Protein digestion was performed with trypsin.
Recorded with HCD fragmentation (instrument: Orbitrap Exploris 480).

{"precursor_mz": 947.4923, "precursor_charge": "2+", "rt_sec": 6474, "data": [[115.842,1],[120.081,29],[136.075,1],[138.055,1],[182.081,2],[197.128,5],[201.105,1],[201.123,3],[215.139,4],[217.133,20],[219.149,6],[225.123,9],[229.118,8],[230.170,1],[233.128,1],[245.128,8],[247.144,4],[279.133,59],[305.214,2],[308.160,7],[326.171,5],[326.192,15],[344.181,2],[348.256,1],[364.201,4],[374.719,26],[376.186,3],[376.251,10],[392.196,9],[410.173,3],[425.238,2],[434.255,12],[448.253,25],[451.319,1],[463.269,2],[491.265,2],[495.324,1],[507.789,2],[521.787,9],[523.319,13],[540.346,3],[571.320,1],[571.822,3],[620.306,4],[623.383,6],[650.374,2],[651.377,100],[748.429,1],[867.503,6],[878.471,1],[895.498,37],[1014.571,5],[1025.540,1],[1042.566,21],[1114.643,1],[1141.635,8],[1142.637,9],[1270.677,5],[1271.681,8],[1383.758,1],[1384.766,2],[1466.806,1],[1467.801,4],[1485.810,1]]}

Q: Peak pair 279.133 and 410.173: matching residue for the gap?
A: Subtraction gives 131.040, which matches the residue mass of methionine (M) (131.040).

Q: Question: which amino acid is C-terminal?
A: Tyrosine, written Y.

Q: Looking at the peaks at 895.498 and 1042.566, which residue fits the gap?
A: The distance between the peaks is 147.068, which fits the residue mass of phenylalanine (F), 147.068.

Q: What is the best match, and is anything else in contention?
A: (+304.21)-AFQPFFVELTMPY
Chance of being right: 99%

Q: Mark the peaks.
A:
120.081,Imm-F
136.075,Imm-Y
182.081,y1
197.128,internal LT-H2O
201.123,internal VE-CO
215.139,internal LT
217.133,internal PF-CO
219.149,internal FV-CO
229.118,internal VE
245.128,internal PF
247.144,internal FV
279.133,y2
305.214,cleaved tag
326.171,internal ELT-H2O
344.181,internal ELT
348.256,a1
376.186,internal FVE
376.251,b1
392.196,internal PFF
410.173,y3
491.265,internal PFFV
495.324,a2
523.319,b2
620.306,internal PFFVE
623.383,a3
651.377,b3
748.429,b4
867.503,a5
878.471,b5-NH3
895.498,b5
1014.571,a6
1025.540,b6-NH3
1042.566,b6
1141.635,b7
1142.637,b7 13C
1270.677,b8
1383.758,b9
1384.766,b9 13C
1466.806,b10-H2O

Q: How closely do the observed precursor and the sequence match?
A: The theoretical m/z is 947.4926, which gives an error of -0.4 ppm.

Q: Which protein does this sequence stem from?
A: Pregnancy zone protein (PZP, P20742), residues 794 to 806 (other genes whose proteins hold it: 1).

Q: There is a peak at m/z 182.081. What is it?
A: That's y1 at m/z 182.081, in other words the last residue (Y), charge 1+.

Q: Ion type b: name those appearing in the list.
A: b1, b2, b3, b4, b5, b6, b7, b8 and b9.